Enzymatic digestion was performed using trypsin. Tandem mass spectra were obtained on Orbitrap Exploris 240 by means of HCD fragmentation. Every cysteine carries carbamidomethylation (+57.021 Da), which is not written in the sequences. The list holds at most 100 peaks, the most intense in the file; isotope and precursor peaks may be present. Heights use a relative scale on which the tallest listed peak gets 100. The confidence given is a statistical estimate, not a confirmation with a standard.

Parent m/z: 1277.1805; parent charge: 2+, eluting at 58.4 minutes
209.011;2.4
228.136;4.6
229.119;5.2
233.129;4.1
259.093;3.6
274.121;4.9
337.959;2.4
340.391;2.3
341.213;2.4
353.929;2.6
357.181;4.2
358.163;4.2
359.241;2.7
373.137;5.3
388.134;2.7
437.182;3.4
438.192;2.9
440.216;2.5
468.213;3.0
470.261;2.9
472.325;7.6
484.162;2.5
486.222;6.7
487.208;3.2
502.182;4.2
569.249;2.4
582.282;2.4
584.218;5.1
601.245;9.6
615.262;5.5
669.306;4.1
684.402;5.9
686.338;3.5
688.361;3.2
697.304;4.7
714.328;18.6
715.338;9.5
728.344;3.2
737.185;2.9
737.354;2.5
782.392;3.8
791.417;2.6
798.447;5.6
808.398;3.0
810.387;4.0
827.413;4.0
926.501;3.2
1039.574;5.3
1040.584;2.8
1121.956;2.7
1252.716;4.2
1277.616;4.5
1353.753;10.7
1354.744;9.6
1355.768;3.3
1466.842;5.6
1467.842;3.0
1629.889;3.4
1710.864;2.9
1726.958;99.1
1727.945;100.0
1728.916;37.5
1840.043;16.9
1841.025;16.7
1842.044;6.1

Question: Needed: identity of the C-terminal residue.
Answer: Arginine, i.e. R.

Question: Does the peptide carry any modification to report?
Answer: No.

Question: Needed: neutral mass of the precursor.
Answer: Neutral mass: 2552.346 Da; formula: (m/z − 1.00728) × 2.

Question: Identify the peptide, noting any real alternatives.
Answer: VEEENIIPYITNVLQNPDLALR [0.99]

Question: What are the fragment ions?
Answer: internal NI 228.136; b2 229.119; internal EE 259.093; b3 358.163; y3 359.241; internal EEN 373.137; internal EEE 388.134; internal NPDL 440.216; internal ENII 470.261; y4 472.325; internal EENI 486.222; b4 487.208; internal EEEN 502.182; b5-NH3 584.218; b5 601.245; y6 684.402; a6 686.338; b6-NH3 697.304; b6 714.328; y7 798.447; b7-NH3 810.387; b7 827.413; y8 926.501; y9 1039.574; y9 isotope 1040.584; y11 1252.716; y12 1353.753; y13 1466.842; y13 isotope 1467.842; y14 1629.889; y15 1726.958; y16 1840.043

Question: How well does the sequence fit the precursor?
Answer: The calculated m/z equals 1277.1816; accordingly, the error equals -0.8 ppm.

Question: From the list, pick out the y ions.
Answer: y3, y4, y6, y7, y8, y9, y11, y12, y13, y14, y15 and y16.